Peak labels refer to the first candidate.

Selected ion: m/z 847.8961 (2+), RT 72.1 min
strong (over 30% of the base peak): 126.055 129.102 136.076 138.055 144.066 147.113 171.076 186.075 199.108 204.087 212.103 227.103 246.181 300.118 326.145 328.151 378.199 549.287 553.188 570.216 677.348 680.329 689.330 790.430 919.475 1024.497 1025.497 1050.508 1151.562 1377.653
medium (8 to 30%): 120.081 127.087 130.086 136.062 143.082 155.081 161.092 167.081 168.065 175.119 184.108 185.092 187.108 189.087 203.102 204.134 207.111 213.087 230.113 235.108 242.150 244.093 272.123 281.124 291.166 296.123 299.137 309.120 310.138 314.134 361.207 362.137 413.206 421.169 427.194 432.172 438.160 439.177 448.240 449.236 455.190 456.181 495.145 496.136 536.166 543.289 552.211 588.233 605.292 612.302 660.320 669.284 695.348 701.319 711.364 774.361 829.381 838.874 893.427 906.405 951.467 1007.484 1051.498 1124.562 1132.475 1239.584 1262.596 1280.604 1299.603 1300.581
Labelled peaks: 129.102 -> y1-H2O, 130.086 -> y1-NH3, 147.113 -> y1, 161.092 -> a2, 171.076 -> b2-H2O, 189.087 -> b2, 246.181 -> y2, 300.118 -> b3-H2O, 310.138 -> TEP-H2O internal, 328.151 -> TEP internal, 361.207 -> y3, 362.137 -> ETM internal, 432.172 -> QTSD internal, 448.240 -> y4, 549.287 -> y5, 588.233 -> PETME internal, 660.320 -> y6-NH3, 677.348 -> y6, 680.329 -> y12-H2O++, 689.330 -> y12++, 701.319 -> PETMEI internal, 790.430 -> y7, 919.475 -> y8, 1050.508 -> y9, 1151.562 -> y10, 1262.596 -> y11-H2O, 1280.604 -> y11, 1377.653 -> y12
Potential peptides:
1. STEPETMEIQTSDVK | firm
PTMs: none | Formula: C69H115N17O30S | Mass error: +3.5 ppm | Bond coverage: 13 of 14 | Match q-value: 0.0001 | Species: Caenorhabditis elegans | Residues the ladder does not order: S1-T2

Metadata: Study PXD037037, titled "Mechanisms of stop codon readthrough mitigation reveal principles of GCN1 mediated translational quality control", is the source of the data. The study covers Caenorhabditis elegans and Homo sapiens. The proteins were cleaved with trypsin. Setup: Q Exactive HF, HCD.